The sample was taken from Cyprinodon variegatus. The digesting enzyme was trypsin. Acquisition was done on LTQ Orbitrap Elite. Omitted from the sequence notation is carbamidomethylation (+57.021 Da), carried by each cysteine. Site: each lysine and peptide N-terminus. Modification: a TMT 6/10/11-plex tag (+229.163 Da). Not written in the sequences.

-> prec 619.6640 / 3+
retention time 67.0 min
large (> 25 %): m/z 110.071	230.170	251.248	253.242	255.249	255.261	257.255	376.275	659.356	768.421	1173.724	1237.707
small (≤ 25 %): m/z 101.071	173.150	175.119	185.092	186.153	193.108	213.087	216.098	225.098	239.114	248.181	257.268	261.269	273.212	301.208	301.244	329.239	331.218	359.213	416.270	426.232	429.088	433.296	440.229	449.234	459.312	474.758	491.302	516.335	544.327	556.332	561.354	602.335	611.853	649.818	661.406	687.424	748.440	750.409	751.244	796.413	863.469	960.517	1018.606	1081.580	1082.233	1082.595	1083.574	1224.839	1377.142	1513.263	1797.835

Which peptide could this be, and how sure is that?
VSQDHTPDSGLDK
Confidence in the match: firm

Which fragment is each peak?
Q immonium	101.071
H immonium	110.071
intact tag	230.170
a1+	301.244
b1+	329.239
y1+	376.275
b2+	416.270
b6-H2O++	440.229
b6++	449.234
y2+	491.302
a3+	516.335
b3+	544.327
b4+	659.356
y4+	661.406
y5+	748.440
a5+	768.421
b5+	796.413
y6+	863.469
y7+	960.517

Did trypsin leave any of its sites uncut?
Count: 0.

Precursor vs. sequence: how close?
Theoretical m/z = 619.6633, thus error = +1.1 ppm.

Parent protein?
Hydroxymethylglutaryl-CoA synthase (A0A3Q2EHD3), residues 428 to 440.

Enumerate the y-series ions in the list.
y1, y2, y4, y5, y6 and y7.